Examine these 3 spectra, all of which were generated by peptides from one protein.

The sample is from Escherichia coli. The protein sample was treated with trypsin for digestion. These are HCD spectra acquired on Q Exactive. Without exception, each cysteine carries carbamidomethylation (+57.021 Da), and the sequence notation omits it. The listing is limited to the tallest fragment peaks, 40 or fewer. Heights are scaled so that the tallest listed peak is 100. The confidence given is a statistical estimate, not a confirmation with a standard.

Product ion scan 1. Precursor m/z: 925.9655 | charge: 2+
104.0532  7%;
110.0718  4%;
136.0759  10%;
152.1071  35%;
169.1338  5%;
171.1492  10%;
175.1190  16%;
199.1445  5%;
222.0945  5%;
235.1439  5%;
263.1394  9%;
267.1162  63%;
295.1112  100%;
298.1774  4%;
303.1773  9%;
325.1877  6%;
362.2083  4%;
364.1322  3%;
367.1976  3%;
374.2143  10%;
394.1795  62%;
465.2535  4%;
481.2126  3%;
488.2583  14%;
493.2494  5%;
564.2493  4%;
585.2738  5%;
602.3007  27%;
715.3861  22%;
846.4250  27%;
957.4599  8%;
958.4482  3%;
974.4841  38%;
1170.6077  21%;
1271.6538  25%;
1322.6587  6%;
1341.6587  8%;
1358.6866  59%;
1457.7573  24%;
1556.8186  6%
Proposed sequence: MYVVSTK[Crotonyl]QMLNNAQR 0.99
Assigned peaks: imm. M (104.0532), imm. Y (136.0759), internal VV-CO (171.1492), y1 (175.1190), internal VV (199.1445), internal YV-CO (235.1439), internal YV (263.1394), a2 (267.1162), b2 (295.1112), internal TK[Crotonyl] (298.1774), y2 (303.1773), internal K[Crotonyl]Q (325.1877), internal YVV (362.2083), y3 (374.2143), b3 (394.1795), a4 (465.2535), y4 (488.2583), b4 (493.2494), y5-NH3 (585.2738), y5 (602.3007), y6 (715.3861), y7 (846.4250), y8-NH3 (957.4599), y8 (974.4841), y9 (1170.6077), y10 (1271.6538), y11-NH3 (1341.6587), y11 (1358.6866), y12 (1457.7573), y13 (1556.8186)

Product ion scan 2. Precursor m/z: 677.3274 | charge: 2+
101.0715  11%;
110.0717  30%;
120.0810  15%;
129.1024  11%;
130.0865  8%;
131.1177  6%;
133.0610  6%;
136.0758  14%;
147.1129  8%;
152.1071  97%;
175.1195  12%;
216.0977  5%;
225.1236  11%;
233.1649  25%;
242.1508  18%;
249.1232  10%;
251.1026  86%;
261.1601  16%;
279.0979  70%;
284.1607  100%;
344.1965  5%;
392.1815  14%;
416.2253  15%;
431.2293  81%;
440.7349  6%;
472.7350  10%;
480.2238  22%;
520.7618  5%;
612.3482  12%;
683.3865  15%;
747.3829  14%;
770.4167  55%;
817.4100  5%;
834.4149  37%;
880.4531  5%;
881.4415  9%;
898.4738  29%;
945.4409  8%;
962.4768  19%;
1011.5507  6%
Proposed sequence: DYLQSAK[Crotonyl]SAM[Oxidation]R 0.99
Assigned peaks: imm. Q (101.0715), imm. Y (136.0758), y1 (175.1195), a2 (251.1026), b2 (279.0979), b3 (392.1815), y4-CH4SO (416.2253), y8-H2O++ (472.7350), y4 (480.2238), y5-CH4SO (612.3482), y6-CH4SO (683.3865), y6 (747.3829), y7-CH4SO (770.4167), y7 (834.4149), y8-CH4SO (898.4738), y8-NH3 (945.4409), y8 (962.4768)

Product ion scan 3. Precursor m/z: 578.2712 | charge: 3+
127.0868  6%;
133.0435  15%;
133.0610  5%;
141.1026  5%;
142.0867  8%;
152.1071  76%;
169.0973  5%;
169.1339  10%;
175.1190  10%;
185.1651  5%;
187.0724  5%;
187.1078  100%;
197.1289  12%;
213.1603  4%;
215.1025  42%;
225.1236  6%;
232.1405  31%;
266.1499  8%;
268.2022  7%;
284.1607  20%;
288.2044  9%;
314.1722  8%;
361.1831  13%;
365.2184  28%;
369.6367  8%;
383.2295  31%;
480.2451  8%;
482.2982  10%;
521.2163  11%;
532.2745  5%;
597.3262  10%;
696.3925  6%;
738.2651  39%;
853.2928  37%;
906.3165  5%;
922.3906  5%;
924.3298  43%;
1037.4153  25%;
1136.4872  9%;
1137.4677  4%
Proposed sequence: DVVSK[Crotonyl]VIADCGCEGR 0.99
Assigned peaks: imm. C(cam) (133.0435), y1 (175.1190), internal VI-CO (185.1651), internal AD (187.0724), a2 (187.1078), internal VI (213.1603), b2 (215.1025), y2 (232.1405), internal SK[Crotonyl]-H2O (266.1499), internal SK[Crotonyl] (284.1607), b3 (314.1722), y3 (361.1831), internal VSK[Crotonyl]-H2O (365.2184), y6++ (369.6367), internal VSK[Crotonyl] (383.2295), internal VVSK[Crotonyl] (482.2982), y4 (521.2163), b5 (597.3262), b6 (696.3925), y6 (738.2651), y7 (853.2928), y8-H2O (906.3165), y8 (924.3298), y9 (1037.4153), y10 (1136.4872)

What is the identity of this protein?
D-tagatose-1,6-bisphosphate aldolase subunit GatY (gatY, Q8X4R2).

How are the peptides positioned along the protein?
MYVVSTKQMLNNAQR (1-15), DYLQSAKSAMR (258-268), DVVSKVIADCGCEGR (269-283).

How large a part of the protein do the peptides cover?
The protein has 284 residues and they cover 41 of them (14%).